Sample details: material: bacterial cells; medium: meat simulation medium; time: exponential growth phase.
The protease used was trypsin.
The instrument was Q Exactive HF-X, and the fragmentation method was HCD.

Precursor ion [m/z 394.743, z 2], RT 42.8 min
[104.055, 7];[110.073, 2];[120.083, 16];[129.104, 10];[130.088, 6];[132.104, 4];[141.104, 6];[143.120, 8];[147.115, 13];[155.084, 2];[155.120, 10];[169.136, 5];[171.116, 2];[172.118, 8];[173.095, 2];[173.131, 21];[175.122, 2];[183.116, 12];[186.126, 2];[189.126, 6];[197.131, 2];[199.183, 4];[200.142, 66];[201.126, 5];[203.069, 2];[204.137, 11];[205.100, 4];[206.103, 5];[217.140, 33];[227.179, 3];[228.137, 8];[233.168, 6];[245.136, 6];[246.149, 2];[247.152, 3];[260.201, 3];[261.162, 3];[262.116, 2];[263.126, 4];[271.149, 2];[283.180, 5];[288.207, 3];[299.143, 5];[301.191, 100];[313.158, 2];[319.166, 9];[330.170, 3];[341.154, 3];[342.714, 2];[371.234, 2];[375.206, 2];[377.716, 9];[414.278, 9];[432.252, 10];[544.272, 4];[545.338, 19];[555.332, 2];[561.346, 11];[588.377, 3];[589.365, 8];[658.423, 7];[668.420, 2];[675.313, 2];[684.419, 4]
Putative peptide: NIFIPGK
Confidence in the match: 98%
Also possible: none in contention
Modifications: none | Elemental formula: C38H61N9O9 | Calculated monoisotopic mass: 787.4592 Da | Bond coverage: 5 of 6 | Residues the ladder does not order: N1-I2
Fragment matches: 120.083 [imm F] | 129.104 [y1-H2O] | 130.088 [y1-NH3] | 147.115 [y1] | 155.084 [int PG] | 186.126 [y2-H2O] | 200.142 [a2] | 204.137 [y2] | 228.137 [b2] | 233.168 [int IF-CO] | 261.162 [int IF] | 283.180 [y3-H2O] | 301.191 [y3] | 375.206 [b3] | 414.278 [y4] | 561.346 [y5]